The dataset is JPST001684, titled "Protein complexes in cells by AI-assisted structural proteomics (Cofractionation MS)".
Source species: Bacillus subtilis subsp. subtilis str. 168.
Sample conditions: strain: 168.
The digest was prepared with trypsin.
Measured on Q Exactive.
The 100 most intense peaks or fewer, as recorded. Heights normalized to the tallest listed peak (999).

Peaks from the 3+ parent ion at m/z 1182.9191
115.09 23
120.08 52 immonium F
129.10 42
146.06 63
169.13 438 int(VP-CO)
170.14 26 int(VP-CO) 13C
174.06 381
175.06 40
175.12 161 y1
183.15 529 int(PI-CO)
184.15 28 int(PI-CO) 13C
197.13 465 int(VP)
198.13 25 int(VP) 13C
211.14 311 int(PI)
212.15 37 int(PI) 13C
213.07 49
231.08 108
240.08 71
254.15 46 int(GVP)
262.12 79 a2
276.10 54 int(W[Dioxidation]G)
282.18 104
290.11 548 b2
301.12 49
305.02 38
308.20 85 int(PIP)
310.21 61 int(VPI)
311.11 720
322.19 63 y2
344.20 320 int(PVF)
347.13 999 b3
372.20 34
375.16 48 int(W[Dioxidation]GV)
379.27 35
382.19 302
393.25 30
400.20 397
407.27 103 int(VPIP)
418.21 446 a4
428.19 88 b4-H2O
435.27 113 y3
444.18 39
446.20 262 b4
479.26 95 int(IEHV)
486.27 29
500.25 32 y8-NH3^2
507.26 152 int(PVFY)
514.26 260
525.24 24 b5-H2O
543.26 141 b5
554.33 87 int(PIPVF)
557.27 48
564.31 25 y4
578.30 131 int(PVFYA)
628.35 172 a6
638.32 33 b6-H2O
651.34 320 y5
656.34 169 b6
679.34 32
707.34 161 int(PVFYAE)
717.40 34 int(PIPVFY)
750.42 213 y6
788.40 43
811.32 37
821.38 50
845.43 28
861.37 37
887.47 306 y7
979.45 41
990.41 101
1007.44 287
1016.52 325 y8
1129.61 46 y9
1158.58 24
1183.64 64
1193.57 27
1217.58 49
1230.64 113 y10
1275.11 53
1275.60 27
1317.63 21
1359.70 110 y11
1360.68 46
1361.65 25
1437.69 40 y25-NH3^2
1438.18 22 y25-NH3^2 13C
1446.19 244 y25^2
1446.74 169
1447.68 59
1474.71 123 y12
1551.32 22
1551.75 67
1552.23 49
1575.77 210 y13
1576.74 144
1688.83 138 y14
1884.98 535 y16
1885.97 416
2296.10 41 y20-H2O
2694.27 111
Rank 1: AW[Dioxidation]GVPIPVFYAENGEPVITDETIEHVSELFR
Confidence in the match: 0.90
Precursor error: +0.0 ppm
Matched intensity: 66%
Bonds covered: 20 of 30
Protein match: Isoleucine--tRNA ligase (ileS, Q45477)
Position in protein: 457-487
Precursor neutral mass: 3545.735 Da